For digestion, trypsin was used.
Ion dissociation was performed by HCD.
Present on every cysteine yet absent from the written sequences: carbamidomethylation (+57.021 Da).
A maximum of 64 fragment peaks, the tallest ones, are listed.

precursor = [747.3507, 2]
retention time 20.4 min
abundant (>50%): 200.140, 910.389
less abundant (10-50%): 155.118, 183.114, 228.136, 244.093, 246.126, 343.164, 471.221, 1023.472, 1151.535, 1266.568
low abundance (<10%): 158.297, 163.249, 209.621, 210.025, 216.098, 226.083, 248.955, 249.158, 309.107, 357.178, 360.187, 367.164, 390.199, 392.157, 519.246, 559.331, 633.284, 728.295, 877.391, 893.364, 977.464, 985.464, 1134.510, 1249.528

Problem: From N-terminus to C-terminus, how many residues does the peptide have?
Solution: Peptide length = 12 residues.

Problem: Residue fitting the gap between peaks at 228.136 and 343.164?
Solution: The residue matching the gap of 115.028 is aspartate (D), residue mass 115.027.

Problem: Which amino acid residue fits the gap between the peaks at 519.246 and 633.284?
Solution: The residue matching the gap of 114.038 is asparagine (N), residue mass 114.043.

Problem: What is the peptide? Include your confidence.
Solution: NIDQIYNNEQDK
Probability: 0.99
Other contenders: none in contention

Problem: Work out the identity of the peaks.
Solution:
ion	m/z
a2	200.140
y7	910.389
y10	1266.568
b2	228.136
int DQ	244.093
y8	1023.472
b3	343.164
b4	471.221
y9	1151.535
y10-NH3	1249.528
int DQ-CO	216.098
y5	633.284
int IDQ	357.178
y9-NH3	1134.510
y4	519.246
y7-NH3	893.364
int YNN	392.157
y3	390.199